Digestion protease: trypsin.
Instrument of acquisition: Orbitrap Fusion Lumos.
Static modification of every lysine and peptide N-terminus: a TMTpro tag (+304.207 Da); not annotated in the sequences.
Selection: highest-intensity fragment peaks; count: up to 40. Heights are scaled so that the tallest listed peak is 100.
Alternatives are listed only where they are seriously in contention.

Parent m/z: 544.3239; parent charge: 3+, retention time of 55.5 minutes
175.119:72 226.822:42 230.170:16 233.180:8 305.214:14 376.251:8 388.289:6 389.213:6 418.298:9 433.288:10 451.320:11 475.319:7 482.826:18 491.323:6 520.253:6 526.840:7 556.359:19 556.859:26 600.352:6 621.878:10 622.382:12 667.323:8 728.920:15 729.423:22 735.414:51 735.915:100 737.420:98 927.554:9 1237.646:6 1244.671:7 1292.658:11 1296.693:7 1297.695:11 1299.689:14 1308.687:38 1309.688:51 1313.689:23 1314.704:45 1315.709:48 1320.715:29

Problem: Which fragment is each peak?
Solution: {"175.119": "y1", "305.214": "cleaved tag", "389.213": "y3", "433.288": "b2^2", "482.826": "b3^2", "520.253": "y4", "556.359": "b4^2", "556.859": "b4^2+i", "621.878": "b5^2", "622.382": "b5^2+i", "667.323": "y5", "728.920": "b7^2", "729.423": "b7^2+i"}

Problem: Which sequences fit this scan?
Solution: QKVFMVDR 99%

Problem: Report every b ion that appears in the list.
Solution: b2, b3, b4, b5 and b7.

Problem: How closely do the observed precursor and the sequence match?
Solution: Error in ppm: -1.4 (calculated m/z 544.3247).